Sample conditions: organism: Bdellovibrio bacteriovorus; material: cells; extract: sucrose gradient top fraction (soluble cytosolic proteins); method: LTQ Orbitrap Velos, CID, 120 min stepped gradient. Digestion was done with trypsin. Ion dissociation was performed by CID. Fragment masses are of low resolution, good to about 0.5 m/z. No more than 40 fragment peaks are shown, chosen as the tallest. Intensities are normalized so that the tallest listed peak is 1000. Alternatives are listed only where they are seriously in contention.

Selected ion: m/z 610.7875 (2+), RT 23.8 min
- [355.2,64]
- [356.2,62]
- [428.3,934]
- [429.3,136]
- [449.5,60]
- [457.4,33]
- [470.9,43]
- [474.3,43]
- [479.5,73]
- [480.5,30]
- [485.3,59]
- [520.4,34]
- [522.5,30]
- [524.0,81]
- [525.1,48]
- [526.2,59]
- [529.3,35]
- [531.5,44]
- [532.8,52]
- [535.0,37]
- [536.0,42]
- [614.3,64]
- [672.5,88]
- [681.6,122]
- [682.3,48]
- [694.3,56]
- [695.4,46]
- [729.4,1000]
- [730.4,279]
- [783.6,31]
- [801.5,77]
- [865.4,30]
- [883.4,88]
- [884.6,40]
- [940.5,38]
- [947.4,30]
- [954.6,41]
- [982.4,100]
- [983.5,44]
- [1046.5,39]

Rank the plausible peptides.
AQREEDM(+15.99)AVR (99%)

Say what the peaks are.
457.4 a(4), 485.3 b(4), 524.0 b(9)++, 614.3 b(5), 729.4 b(6), 730.4 b(6) isotope, 865.4 y(7), 947.4 b(8), 1046.5 b(9)

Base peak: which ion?
What appears at m/z 729.4 is b(6), namely the first 6 residues (AQREED), charge 1+.

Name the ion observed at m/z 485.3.
The ion b(4) gives the peak at m/z 485.3; it corresponds to the first 4 residues (AQRE), charge 1+.

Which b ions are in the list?
b4, b5, b6, b8 and b9.

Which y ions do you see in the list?
y7.